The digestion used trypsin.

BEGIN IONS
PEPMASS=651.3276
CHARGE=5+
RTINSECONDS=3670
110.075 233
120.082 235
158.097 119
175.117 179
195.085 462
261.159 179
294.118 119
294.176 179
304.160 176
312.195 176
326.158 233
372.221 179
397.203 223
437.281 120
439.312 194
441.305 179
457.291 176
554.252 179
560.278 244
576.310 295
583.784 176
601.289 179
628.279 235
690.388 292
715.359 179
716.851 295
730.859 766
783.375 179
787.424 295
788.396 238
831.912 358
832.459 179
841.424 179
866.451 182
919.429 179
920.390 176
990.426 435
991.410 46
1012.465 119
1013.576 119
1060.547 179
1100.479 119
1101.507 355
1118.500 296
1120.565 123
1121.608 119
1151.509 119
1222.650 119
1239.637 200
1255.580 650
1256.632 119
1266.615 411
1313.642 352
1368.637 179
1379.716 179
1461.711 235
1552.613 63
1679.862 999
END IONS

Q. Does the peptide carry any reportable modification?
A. Yes, this peptide has oxidation on M12.

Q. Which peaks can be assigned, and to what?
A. 175.117 y1, 304.160 y2, 560.278 y4, 919.429 y7, 990.426 y8, 1118.500 y9, 1255.580 y10, 628.279 y10++, 1368.637 y11, 1679.862 y14, 715.359 y18+++, 195.085 b2, 583.784 b11++, 1313.642 b12, 730.859 b13++, 787.424 b14++, 158.097 y1-NH3, 1100.479 y9-H2O, 1101.507 y9-NH3, 783.375 y13-NH3++, 831.912 y14-NH3++, 1120.565 y19-NH3++, 841.424 b8-H2O, 261.159 int. FL, 294.176 int. LPT-H2O, 312.195 int. LPT, 576.310 int. PLDLH, 690.388 int. PTLLHQ, 120.082 imm. F

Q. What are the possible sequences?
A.
* GHPEPLDLHLGM(ox)FLPTLLHQATEEQQER: confident

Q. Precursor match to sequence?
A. With a calculated m/z of 651.3279, the error comes to -0.5 ppm.

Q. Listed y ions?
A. y1, y2, y4, y7, y8, y9, y10, y11, y14 and y18.

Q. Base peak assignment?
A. The peak at m/z 1679.862 is the ion y14, which here means the last 14 residues (PTLLHQATEEQQER), charge 1+.